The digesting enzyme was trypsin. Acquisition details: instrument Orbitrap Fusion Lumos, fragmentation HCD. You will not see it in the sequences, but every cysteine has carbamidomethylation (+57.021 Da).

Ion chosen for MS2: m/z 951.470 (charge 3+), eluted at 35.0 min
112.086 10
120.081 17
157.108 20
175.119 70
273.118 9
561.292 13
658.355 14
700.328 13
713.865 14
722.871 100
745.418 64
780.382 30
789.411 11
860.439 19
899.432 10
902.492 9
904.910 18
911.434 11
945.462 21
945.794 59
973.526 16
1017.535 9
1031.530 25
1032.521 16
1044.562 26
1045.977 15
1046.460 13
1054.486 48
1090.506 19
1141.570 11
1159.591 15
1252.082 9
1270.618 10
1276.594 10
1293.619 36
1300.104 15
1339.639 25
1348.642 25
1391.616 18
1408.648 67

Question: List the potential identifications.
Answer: RPPGYAFLEFDDERDALDAISALDR 99%

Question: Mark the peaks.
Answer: y1+ (175.12), y5+ (561.29), y7+ (745.42), y8+ (860.44), y9+ (973.53), y10+ (1044.56), y11+ (1159.59), y12++ (658.36), y13++ (722.87), y14++ (780.38), y16++ (911.43), y23++ (1300.10), y24++ (1348.64), y24+++ (899.43), b7+ (789.41), b8+ (902.49), b9+ (1031.53), b11+ (1293.62), b12+ (1408.65), b15++ (904.91), b18++ (1054.49), b24++ (1339.64), y1-H2O+ (157.11), y2-NH3+ (273.12), y13-H2O++ (713.87), b11-NH3+ (1276.59), b12-NH3+ (1391.62), b18-NH3++ (1045.98), precursor-H2O+++ (945.46), precursor-NH3+++ (945.79), imm(R-NH3) (112.09), imm(F) (120.08)